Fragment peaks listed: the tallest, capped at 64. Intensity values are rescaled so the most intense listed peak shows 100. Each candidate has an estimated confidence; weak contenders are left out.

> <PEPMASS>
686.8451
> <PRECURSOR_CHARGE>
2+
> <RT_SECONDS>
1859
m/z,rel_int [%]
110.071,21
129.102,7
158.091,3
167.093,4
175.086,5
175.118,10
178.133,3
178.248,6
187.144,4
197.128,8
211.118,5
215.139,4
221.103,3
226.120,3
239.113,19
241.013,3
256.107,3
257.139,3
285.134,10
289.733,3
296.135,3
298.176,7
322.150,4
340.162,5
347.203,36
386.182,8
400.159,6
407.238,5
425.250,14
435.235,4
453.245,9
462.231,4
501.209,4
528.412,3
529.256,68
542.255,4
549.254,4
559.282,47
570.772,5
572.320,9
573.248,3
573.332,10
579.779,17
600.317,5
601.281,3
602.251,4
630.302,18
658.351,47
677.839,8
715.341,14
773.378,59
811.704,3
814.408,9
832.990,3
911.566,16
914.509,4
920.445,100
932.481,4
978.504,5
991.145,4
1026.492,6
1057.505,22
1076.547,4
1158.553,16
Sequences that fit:
  ITTHFDVPDTAR (confidence 99%)
Modifications: none
Theoretical neutral mass: 1371.6783 Da
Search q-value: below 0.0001
Measured neutral mass: 1371.676 Da
Order taken from the database: T10-A11
What each peak is: imm. H (110.071), y1-NH3 (158.091), y1 (175.118), a2 (187.144), b2-H2O (197.128), internal TH-CO (211.118), b2 (215.139), internal TH-H2O (221.103), internal TH (239.113), internal HF-CO (257.139), internal HF (285.134), b3-H2O (298.176), internal TTH-H2O (322.150), internal TTH (340.162), y3 (347.203), internal THF (386.182), internal HFD (400.159), a4 (425.250), b4-H2O (435.235), b4 (453.245), y4 (462.231), internal THFD (501.209), y9^2+ (529.256), y5-NH3 (542.255), y5 (559.282), y10-H2O^2+ (570.772), a5 (572.320), y10^2+ (579.779), b5 (600.317), y11^2+ (630.302), y6 (658.351), p-H2O^2+ (677.839), b6 (715.341), y7 (773.378), b7 (814.408), y8 (920.445), b9 (1026.492), y9 (1057.505), y10 (1158.553)

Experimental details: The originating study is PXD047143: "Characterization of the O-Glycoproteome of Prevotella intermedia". Organism of origin: Prevotella intermedia ATCC 25611 = DSM 20706. Sample conditions: strain: ATCC 25611. Protease used: trypsin. The instrument in this experiment was Orbitrap Fusion Lumos.